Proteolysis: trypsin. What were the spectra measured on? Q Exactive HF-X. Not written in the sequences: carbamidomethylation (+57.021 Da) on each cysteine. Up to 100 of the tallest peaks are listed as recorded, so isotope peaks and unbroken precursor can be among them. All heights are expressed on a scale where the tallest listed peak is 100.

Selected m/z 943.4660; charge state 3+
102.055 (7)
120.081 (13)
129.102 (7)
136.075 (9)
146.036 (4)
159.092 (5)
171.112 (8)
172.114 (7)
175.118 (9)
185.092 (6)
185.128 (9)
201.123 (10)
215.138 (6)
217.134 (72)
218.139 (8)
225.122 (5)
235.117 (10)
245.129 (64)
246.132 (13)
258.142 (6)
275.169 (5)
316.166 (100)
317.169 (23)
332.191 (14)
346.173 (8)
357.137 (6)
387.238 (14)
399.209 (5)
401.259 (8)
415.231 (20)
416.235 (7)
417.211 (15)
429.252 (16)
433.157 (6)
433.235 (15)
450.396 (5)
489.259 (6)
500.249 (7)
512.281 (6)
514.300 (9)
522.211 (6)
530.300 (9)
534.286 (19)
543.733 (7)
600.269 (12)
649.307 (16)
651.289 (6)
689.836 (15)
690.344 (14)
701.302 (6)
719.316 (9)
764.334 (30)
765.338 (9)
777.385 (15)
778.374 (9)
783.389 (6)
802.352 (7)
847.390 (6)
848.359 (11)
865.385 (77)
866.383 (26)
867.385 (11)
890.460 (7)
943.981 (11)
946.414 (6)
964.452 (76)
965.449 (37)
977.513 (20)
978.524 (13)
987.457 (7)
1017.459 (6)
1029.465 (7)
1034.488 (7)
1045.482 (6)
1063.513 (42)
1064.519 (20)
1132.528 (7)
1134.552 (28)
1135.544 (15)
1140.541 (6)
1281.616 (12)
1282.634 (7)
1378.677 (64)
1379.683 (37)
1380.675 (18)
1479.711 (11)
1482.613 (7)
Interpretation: MIAITTTSGTGSEVTPFAVVTDDTTGQK (0.99)
Formula: C120H198N30O46S
Calculated mass: 2827.3797 Da
Mass error: -1.3 ppm
Matched intensity: 77%
Backbone bonds with an ion: 18 of 27
Measured neutral mass: 2827.376 Da
Order taken from the database: M1-I2, T6-G11, S12-V14, Q27-K28
Labelled peaks: 316.166 b3, 865.385 y8, 964.452 y9, 217.134 a2, 245.129 b2, 1378.677 y13, 1063.513 y10, 965.449 y9 13C, 1379.683 y13 13C, 764.334 y7, 1134.552 y11, 866.383 y8 13C, 317.169 b3 13C, 1064.519 y10 13C, 415.231 y4-H2O, 534.286 y5, 1380.675 y13 13C2, 649.307 y6, 429.252 b4, 417.211 int(TPFA), 689.836 y13++, 433.235 y4, 332.191 y3, 690.344 y13++ 13C, 120.081 immonium F, 246.132 b2 13C, 1281.616 y12, 867.385 y8 13C2, 1479.711 y14, 848.359 y8-NH3, 201.123 int(VT), 530.300 b5, 185.128 int(IA), 765.338 y7 13C, 514.300 int(PFAVV), 218.139 a2 13C, 346.173 int(TPF), 171.112 int(AV), 1034.488 b11, 129.102 y1-H2O, 102.055 immonium E, 416.235 y4-H2O 13C, 215.138 int(IT), 847.390 y8-H2O, 512.281 b5-H2O, 258.142 y2-NH3, 275.169 y2